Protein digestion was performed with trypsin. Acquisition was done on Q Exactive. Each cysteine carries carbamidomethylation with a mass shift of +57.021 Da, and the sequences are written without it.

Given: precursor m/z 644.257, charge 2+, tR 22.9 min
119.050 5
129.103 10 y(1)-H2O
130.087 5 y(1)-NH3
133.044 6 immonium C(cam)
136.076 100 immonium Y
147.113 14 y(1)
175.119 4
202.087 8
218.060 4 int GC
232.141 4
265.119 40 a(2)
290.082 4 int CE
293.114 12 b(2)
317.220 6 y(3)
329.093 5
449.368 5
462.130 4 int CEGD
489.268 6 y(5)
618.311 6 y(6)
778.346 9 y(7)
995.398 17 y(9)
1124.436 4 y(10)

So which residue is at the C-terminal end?
Lysine [K].

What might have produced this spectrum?
YEGCCEGDAVK (confident)

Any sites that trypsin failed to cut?
None were missed.